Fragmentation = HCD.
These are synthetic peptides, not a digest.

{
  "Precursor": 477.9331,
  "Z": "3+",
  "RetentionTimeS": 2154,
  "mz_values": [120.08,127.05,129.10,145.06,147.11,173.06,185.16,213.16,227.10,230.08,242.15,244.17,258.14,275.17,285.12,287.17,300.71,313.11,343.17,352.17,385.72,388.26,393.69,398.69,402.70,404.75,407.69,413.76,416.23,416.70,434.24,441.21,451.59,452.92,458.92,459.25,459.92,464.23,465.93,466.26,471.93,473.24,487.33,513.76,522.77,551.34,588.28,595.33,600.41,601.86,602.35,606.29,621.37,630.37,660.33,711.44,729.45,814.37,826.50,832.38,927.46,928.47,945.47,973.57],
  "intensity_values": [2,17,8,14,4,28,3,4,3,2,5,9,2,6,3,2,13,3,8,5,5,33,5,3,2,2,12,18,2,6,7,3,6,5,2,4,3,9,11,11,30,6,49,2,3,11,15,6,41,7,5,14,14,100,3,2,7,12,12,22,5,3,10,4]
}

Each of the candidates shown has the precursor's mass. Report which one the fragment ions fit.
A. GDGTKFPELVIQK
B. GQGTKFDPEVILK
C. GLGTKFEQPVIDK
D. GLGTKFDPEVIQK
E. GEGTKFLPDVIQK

The answer is GDGTKFPELVIQK, option A. Compare the matched b and y ions: 23 for A, 1 for B, 1 for C, 8 for D and 9 for E.

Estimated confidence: very strong
Annotated peaks: 120.08 imm F; 129.10 y1-18; 145.06 a2; 147.11 y1; 173.06 b2; 185.16 LV-28 internal; 213.16 LV internal; 227.10 PE internal; 230.08 b3; 242.15 IQ internal; 244.17 y4^2; 258.14 y2-17; 275.17 y2; 287.17 GTK internal; 300.71 y5^2; 313.11 b4-18; 343.17 b7-18^2; 352.17 b7^2; 388.26 y3; 404.75 y7-18^2; 407.69 b8-18^2; 413.76 y7^2; 416.70 b8^2; 434.24 GTKF internal; 441.21 b5-18; 458.92 y12^3; 464.23 b9-18^2; 471.93 p-18^3; 473.24 b9^2; 487.33 y4; 513.76 b10-18^2; 522.77 b10^2; 551.34 y9^2; 588.28 b6-18; 600.41 y5; 601.86 y10^2; 606.29 b6; 621.37 y11-18^2; 630.37 y11^2; 711.44 y6-18; 729.45 y6; 814.37 b8-18; 826.50 y7; 832.38 b8; 927.46 b9-18; 945.47 b9; 973.57 y8